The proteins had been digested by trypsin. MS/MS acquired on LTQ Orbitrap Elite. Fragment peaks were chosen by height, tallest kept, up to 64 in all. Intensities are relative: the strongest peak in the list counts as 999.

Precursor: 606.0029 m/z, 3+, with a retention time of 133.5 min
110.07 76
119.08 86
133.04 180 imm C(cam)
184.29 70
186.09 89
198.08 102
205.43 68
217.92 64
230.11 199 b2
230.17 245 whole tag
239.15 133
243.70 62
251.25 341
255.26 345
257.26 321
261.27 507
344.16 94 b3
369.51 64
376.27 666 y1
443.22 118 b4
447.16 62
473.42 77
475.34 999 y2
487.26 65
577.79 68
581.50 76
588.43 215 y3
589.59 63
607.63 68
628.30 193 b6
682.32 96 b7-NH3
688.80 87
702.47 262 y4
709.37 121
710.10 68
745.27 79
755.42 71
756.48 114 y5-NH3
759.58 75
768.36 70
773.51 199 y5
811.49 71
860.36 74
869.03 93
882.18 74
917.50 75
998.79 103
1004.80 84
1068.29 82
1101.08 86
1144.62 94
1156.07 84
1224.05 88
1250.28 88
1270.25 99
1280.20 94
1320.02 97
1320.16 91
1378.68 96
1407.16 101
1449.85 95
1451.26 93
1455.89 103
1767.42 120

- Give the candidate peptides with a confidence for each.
  TQNVNAAC[Carbamidomethyl]AIANIVK[TMT6plex]
Probability correct: 0.99

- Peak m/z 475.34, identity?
  That peak, m/z 475.34, is y2: the last 2 residues (VK), charge 1+.

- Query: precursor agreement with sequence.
  Error in ppm: -0.4 (calculated m/z 606.0031).